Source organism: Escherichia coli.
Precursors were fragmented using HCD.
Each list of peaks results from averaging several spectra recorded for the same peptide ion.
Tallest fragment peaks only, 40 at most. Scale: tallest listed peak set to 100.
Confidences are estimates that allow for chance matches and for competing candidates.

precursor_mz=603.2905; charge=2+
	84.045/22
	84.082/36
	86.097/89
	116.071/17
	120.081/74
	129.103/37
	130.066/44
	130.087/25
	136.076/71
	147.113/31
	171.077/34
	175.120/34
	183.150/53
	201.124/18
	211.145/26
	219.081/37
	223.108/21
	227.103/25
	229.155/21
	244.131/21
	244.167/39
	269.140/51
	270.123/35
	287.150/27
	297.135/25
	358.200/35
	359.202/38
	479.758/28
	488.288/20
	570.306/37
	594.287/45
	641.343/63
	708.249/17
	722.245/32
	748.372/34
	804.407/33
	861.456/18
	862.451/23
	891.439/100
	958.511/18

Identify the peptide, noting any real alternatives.
1) QWSYATFFR 0.99

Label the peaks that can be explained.
175.120 -> y(1); 570.306 -> y(4); 641.343 -> y(5); 804.407 -> y(6); 891.439 -> y(7); 297.135 -> b(2)-H2O; 287.150 -> a(2); 594.287 -> prec-H2O^2; 84.045 -> Imm-Q-NH3; 120.081 -> Imm-F; 136.076 -> Imm-Y